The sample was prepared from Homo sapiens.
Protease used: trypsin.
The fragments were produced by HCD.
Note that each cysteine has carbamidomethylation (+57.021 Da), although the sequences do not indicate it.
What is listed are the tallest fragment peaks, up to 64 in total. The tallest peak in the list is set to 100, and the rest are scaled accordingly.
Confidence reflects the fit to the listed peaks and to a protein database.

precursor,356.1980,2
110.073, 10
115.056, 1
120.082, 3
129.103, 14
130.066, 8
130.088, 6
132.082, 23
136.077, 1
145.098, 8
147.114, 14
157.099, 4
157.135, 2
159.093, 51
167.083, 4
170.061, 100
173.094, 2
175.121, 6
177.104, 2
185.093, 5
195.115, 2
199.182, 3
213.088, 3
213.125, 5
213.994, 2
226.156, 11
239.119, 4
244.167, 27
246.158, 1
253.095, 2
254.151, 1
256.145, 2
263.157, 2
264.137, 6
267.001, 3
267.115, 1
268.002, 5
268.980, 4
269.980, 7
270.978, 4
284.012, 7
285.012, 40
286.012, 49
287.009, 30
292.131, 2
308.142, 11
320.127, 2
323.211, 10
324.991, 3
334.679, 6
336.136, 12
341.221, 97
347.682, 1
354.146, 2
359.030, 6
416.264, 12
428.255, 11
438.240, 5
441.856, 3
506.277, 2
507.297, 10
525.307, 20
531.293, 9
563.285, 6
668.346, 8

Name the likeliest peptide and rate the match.
WPSPPK (0.99)

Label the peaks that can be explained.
[(147.114, "y1 +K"), (244.167, "y2 +P"), (341.221, "y3 +P"), (428.255, "y4 +S"), (525.307, "y5 +P"), (263.157, "y5 2+"), (129.103, "y1-H2O"), (130.088, "y1-NH3"), (226.156, "y2-H2O"), (323.211, "y3-H2O"), (507.297, "y5-H2O"), (254.151, "y5-H2O 2+"), (256.145, "a2"), (347.682, "p-NH3 2+"), (159.093, "immonium W")]

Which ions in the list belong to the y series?
y1, y2, y3, y4 and y5.

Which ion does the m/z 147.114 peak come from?
For m/z 147.114, the assignment is y1: the last residue (K), charge 1+.

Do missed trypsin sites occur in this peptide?
Missed cleavages: none.

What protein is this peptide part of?
Unconventional myosin-Id (MYO1D, O94832), residues 762 to 767.